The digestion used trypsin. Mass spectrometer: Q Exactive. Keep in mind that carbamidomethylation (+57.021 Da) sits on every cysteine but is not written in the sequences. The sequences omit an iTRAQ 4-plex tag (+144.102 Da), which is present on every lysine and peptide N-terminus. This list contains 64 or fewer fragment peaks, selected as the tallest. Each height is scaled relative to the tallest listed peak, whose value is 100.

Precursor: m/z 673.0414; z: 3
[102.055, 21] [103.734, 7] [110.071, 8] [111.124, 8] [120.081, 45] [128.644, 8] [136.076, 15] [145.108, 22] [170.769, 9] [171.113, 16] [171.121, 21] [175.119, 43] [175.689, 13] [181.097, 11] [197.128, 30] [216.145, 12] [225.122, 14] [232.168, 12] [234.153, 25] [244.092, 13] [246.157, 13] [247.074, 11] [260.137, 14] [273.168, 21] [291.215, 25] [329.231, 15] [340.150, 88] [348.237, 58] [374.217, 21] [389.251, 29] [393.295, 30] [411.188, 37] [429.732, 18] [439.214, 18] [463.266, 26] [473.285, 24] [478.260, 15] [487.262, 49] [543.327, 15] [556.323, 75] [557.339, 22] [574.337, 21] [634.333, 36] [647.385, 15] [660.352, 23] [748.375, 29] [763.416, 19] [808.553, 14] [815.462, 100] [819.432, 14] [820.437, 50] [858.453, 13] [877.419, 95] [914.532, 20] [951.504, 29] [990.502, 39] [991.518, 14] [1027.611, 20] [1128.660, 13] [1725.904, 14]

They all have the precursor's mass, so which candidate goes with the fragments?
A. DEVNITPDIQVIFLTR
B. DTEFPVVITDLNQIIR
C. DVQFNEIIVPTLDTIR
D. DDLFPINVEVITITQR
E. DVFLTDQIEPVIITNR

C, DVQFNEIIVPTLDTIR.

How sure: very strong, 99%
Peaks accounted for: 102.055 (Imm-E), 120.081 (Imm-F), 145.108 (whole tag), 175.119 (y1), 260.137 (b1), 389.251 (y3), 487.262 (b3), 634.333 (b4), 748.375 (b5), 815.462 (y7), 877.419 (b6), 914.532 (y8), 990.502 (b7), 1027.611 (y9)